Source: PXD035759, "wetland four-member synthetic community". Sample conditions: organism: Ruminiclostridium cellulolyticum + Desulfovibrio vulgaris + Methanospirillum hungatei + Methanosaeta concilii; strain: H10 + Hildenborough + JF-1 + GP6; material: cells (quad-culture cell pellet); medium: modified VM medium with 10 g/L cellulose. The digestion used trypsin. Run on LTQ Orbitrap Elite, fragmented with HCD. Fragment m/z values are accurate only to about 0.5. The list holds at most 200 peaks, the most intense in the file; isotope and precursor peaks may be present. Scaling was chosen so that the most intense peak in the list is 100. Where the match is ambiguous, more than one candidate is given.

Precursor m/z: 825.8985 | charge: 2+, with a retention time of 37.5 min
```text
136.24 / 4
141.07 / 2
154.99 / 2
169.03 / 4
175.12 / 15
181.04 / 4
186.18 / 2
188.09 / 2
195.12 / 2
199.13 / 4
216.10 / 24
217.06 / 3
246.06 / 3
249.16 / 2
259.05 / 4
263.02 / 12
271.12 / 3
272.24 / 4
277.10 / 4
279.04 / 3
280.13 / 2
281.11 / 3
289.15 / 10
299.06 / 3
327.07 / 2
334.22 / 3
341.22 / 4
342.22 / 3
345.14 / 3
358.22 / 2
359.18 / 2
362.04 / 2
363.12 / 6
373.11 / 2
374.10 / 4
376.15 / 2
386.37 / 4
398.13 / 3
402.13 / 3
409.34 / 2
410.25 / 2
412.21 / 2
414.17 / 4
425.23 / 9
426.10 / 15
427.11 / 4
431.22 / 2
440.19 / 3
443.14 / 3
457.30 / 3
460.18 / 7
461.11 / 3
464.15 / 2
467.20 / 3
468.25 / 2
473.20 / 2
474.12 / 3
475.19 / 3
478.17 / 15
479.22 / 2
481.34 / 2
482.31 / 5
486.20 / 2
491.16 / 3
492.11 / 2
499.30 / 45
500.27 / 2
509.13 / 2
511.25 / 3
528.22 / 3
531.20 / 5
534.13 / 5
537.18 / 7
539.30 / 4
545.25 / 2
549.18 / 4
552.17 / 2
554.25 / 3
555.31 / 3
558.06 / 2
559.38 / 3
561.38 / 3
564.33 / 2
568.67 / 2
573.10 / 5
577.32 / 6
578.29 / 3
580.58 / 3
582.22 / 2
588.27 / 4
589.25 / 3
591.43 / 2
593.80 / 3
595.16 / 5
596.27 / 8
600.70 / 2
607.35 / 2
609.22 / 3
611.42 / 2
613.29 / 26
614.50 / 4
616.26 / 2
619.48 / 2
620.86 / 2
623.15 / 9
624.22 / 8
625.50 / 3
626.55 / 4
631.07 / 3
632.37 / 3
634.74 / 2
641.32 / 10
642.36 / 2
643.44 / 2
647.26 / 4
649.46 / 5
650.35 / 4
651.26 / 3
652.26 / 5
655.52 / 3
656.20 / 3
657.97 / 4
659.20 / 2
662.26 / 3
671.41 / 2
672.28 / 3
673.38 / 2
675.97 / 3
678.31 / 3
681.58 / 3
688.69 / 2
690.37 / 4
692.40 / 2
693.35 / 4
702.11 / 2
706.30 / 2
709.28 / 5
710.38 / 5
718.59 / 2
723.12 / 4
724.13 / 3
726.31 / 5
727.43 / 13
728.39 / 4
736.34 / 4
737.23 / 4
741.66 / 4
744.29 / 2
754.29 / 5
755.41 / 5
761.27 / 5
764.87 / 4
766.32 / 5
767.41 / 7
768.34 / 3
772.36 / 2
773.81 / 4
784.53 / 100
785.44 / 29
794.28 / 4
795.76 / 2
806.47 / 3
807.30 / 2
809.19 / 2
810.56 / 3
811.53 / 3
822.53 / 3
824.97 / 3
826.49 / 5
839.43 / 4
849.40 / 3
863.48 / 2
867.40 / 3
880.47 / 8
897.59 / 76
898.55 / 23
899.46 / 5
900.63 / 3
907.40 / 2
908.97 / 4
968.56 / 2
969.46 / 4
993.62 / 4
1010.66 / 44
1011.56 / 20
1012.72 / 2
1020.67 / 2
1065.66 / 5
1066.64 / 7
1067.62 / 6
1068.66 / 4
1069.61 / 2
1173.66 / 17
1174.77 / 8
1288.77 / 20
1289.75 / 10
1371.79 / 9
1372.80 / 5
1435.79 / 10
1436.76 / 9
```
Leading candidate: SQM(ox)DYLLGNNPLNR
Estimated probability: 99%
Formula: C69H111N21O24S; Calculated monoisotopic mass: 1649.7832 Da; Error: -0.4 ppm; Bond coverage: 10 of 13; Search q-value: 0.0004; Organism: Ruminiclostridium cellulolyticum
Explained peaks:
175.12,y1
188.09,a2
199.13,b2-NH3
216.10,b2
289.15,y2
345.14,b3-H2O
363.12,b3
460.18,b4-H2O
478.17,b4
479.22,b4 M+1
499.30,y4
500.27,y4 M+1
613.29,y5 or a5
623.15,b5-H2O
641.32,b5
642.36,b5 M+1
727.43,y6
728.39,y6 M+1
736.34,b6-H2O
754.29,b6
784.53,y7
785.44,y7 M+1
867.40,b7
897.59,y8
898.55,y8 M+1
1010.66,y9
1011.56,y9 M+1
1173.66,y10
1174.77,y10 M+1
1288.77,y11
1289.75,y11 M+1
1435.79,y12
1436.76,y12 M+1